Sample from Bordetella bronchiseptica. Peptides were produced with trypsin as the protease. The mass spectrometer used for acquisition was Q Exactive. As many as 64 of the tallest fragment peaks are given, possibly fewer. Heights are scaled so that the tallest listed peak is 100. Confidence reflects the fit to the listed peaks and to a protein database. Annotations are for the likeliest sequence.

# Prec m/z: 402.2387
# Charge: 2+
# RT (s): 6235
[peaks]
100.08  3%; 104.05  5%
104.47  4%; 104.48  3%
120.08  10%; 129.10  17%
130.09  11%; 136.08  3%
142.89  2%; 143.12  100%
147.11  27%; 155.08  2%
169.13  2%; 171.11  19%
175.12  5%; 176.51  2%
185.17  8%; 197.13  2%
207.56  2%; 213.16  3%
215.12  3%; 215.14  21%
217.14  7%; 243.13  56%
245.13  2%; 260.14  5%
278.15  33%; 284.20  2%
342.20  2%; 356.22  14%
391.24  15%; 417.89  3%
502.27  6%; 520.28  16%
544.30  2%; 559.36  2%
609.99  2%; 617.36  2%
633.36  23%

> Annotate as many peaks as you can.
147.11  y1
278.15  y2
391.24  y3
520.28  y4
633.36  y5
171.11  b2
284.20  b3
129.10  y1-H2O
130.09  y1-NH3
260.14  y2-H2O
502.27  y4-H2O
143.12  a2
185.17  internal VI-CO
213.16  internal VI
215.14  internal IE-CO
243.13  internal IE
342.20  internal VIE
356.22  internal IEI
104.05  immonium M

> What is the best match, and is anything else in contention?
AVIEIMK
Confidence: 0.99